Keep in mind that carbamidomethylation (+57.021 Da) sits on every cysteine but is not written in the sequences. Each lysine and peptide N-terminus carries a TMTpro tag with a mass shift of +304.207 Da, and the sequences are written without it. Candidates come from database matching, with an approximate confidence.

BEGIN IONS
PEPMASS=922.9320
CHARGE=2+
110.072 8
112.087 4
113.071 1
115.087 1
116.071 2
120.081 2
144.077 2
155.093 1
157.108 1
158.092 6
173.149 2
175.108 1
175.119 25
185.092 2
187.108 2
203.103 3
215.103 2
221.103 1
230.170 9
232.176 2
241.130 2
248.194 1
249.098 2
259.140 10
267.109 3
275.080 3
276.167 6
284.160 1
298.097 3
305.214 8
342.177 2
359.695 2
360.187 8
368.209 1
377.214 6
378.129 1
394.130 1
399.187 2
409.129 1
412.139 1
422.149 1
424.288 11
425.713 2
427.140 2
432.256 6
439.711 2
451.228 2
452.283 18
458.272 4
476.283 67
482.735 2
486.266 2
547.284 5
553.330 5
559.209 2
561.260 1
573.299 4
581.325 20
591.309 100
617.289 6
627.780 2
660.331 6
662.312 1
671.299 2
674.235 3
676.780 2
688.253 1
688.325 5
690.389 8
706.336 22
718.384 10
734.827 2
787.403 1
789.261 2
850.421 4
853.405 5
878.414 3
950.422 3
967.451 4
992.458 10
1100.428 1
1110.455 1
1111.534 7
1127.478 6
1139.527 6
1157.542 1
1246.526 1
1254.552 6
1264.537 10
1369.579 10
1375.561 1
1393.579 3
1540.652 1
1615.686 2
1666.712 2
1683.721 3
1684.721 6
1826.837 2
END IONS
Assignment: FEHCNFN(+0.98)DVTTR - firm
Modifications: deamidation on N7; Calculated monoisotopic mass: 1843.8484 Da; Error: +0.6 ppm; Share of listed intensity explained: 83%; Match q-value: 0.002; Protein: CD59 glycoprotein (CD59, P13987); Protein positions: 67-78; Species: Homo sapiens
Explained peaks: 110.07 imm H; 112.09 imm R-NH3; 120.08 imm F; 157.11 y1-H2O; 158.09 y1-NH3; 175.11 internal TT-CO; 175.12 y1; 185.09 internal TT-H2O; 187.11 internal DV-CO; 203.10 internal TT; 215.10 internal DV; 249.10 internal EH-H2O; 259.14 y2-NH3; 267.11 internal EH; 275.08 internal CN; 276.17 y2; 298.10 internal HC; 305.21 intact tag; 360.19 y3-NH3; 377.21 y3; 378.13 internal FN(+0.98)D; 409.13 internal EHC-H2O; 412.14 internal HCN; 422.15 internal CNF; 424.29 a1; 427.14 internal EHC; 452.28 b1; 458.27 y4-H2O; 476.28 y4; 553.33 a2; 559.21 internal HCNF; 561.26 b6-H2O++; 573.30 y5-H2O; 581.33 b2; 591.31 y5; 627.78 b7++; 676.78 b8-NH3++; 688.33 y6-H2O; 690.39 a3; 706.34 y6; 718.38 b3; 734.83 b9++; 850.42 a4; 853.41 y7; 878.41 b4; 950.42 y8-NH3; 967.45 y8; 992.46 b5; 1110.46 y9-NH3; 1111.53 a6; 1127.48 y9; 1139.53 b6; 1246.53 y10-H2O; 1254.55 b7; 1264.54 y10; 1369.58 b8; 1375.56 y11-H2O; 1393.58 y11

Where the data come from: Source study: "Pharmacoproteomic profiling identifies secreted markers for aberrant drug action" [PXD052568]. The sample material stems from Homo sapiens. Sample conditions: strain: HepaRG. The protease used was trypsin.